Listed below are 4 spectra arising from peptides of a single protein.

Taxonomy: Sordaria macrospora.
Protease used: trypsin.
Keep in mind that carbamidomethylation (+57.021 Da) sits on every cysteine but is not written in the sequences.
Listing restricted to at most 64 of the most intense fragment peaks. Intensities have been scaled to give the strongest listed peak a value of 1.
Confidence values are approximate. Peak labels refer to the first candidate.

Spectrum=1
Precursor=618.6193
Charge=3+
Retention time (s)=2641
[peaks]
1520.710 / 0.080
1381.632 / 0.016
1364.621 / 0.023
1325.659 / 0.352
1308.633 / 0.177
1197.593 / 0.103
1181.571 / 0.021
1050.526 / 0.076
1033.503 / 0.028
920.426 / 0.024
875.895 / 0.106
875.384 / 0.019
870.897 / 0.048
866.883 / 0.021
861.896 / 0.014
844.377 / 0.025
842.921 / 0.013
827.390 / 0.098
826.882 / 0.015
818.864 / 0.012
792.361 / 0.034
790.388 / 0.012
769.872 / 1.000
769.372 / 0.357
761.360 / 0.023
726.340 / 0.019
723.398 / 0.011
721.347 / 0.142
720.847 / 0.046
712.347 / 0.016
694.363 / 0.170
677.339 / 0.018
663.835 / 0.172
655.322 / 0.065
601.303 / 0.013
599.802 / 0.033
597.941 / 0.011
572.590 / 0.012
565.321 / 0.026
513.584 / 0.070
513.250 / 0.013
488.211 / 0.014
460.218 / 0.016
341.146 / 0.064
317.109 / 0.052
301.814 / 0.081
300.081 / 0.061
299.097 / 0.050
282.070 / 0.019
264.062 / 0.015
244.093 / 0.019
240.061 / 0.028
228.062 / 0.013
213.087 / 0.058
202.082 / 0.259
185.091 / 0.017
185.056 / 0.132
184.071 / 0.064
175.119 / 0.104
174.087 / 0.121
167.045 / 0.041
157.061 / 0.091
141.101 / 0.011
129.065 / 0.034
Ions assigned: a2 174.087; y1 175.119; b2-H2O 184.071; b2-NH3 185.056; int DP-CO 185.091; b2 202.082; int DP 213.087; int DQ 244.093; b3-H2O 299.097; b3-NH3 300.081; b3 317.109; int PDQ 341.146; y7-H2O 2+ 460.218; int PDQF 488.211; y12 3+ 513.250; y4 565.321; y5-NH3 677.339; y5 694.363; y11 2+ 720.847; y12 2+ 769.372; y6-NH3 792.361; y13 2+ 826.882; y14-NH3 2+ 861.896; y7-NH3 920.426; y8-NH3 1033.503; y8 1050.526; y9 1197.593; y10-NH3 1308.633; y10 1325.659; y12-NH3 1520.710
Candidate: NSDPDQFLQDESFRR
Confidence: confident, 99%

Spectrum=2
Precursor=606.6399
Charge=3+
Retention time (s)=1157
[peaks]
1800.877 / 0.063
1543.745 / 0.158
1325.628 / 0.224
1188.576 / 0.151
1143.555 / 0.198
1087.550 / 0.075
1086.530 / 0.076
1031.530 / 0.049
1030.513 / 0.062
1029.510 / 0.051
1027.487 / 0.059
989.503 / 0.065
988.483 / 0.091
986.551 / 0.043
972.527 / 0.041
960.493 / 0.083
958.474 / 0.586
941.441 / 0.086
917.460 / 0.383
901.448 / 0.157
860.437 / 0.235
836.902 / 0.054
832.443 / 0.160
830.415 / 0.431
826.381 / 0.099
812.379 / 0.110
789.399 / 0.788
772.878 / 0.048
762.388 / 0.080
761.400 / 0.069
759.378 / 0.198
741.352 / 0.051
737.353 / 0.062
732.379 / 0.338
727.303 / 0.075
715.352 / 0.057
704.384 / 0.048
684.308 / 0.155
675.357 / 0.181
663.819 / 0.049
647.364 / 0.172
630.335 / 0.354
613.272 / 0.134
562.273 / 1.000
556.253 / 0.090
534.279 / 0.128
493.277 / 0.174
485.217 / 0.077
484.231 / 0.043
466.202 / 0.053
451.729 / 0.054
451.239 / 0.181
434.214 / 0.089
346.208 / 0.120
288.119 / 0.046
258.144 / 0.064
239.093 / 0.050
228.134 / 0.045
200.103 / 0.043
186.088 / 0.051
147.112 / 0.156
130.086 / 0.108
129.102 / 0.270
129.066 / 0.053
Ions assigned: int GA 129.066; y1-H2O 129.102; y1-NH3 130.086; y1 147.112; int GQ 186.088; int AQ 200.103; int LGG 228.134; y2-NH3 258.144; y3 346.208; b4 434.214; int HFAQ 484.231; int AEHF 485.217; y4 493.277; a5 534.279; b5 562.273; y5 630.335; a6 647.364; b6 675.357; a7 704.384; b7-NH3 715.352; b7 732.379; y6 759.378; a8 761.400; b8 789.399; y7 830.415; a9 832.443; b9 860.437; y8 901.448; b10 917.460; y9-NH3 941.441; y9 958.474; y10 1029.510; y10 iso1 1030.513; y11 1086.530; y12 1143.555; b13 1188.576; b14 1325.628; b16 1543.745
Candidate: RYGGQLGGAGAAEHFAQK
Confidence: confident, 99%

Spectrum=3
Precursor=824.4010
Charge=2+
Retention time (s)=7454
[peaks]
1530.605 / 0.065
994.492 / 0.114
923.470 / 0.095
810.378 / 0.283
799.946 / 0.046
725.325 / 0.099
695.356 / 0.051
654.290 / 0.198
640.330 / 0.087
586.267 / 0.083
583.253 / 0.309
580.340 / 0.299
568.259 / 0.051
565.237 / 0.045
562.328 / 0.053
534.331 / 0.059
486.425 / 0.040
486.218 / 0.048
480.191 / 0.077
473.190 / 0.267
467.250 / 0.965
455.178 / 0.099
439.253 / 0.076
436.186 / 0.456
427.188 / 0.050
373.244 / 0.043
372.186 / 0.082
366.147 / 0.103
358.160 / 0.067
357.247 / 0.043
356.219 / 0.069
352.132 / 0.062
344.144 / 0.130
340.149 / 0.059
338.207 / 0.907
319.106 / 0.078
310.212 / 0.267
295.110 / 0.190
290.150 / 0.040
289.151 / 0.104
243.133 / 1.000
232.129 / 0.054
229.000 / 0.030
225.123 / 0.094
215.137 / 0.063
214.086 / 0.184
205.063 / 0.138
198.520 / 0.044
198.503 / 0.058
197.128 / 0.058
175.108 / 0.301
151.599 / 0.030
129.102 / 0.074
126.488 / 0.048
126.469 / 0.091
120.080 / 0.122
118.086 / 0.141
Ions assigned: y1 118.086; immonium F 120.080; y2 175.108; a2 197.128; int M(ox)G 205.063; int LE-CO 215.137; b2 225.123; y3 232.129; int LE 243.133; y4 289.151; int AAF 290.150; int FM(ox) 295.110; a3 310.212; int M(ox)GGG 319.106; b3 338.207; int ELD-H2O 340.149; int LDD 344.144; int FM(ox)G 352.132; int LLE 356.219; int ELD 358.160; int AFM(ox) 366.147; y5-CH4SO 372.186; y5 436.186; a4 439.253; b4 467.250; int ELDD 473.190; b5-H2O 562.328; b5 580.340; y6 583.253; y7 654.290; b6 695.356; y8 725.325; b7 810.378; b8 923.470; b9 994.492
Candidate: (pyro)-QLLELDDLAAFM(ox)GGGV
Confidence: confident, 99%

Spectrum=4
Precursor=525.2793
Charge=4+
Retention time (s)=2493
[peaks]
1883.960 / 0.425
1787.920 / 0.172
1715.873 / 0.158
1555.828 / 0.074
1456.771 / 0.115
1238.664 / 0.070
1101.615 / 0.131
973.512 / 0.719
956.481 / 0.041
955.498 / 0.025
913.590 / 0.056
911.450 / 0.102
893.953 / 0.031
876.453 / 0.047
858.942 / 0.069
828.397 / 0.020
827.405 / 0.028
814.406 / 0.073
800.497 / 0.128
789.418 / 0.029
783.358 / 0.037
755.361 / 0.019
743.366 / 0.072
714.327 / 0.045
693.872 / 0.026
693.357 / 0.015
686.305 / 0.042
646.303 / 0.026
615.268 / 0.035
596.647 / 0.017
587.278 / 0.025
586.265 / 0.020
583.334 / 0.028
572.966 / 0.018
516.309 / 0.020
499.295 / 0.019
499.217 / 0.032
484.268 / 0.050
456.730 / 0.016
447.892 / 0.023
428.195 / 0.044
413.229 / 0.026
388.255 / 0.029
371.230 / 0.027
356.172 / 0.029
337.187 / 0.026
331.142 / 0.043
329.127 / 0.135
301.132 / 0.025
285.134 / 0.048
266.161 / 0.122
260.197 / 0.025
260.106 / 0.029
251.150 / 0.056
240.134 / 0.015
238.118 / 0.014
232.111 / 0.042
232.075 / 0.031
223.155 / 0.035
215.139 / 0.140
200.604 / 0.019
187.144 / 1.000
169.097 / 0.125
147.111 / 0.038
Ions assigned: y1 147.111; int PA 169.097; a2 187.144; b2 215.139; int AC 232.075; int CV-CO 232.111; int CV 260.106; y2 260.197; int HK 266.161; int FH 285.134; int PAC 329.127; int ACV 331.142; int AFH 356.172; y3-NH3 371.230; y3 388.255; int FHK 413.229; int PACV 428.195; int AFHK 484.268; y4 516.309; int PSCLQ 586.265; int PACVAF 646.303; int PSCLQQ 714.327; y6 789.418; y7 876.453; y15 2+ 893.953; b16-NH3 2+ 911.450; y8-H2O 955.498; y8-NH3 956.481; y8 973.512; y9 1101.615; y10 1238.664; y12 1456.771; y13 1555.828; y14 1715.873; y16 1883.960
Candidate: TLPACVAFHKPSCLQQLK
Confidence: confident, 99%

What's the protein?
Zn(2)-C6 fungal-type domain-containing protein (SMACR_09436, A0A8S8ZFT0).

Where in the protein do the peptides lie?
TLPACVAFHKPSCLQQLK (119-136), RYGGQLGGAGAAEHFAQK (162-179), NSDPDQFLQDESFRR (238-252), QLLELDDLAAFMGGGV (701-716).

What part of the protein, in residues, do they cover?
Of 716 residues, they cover 67 (9%).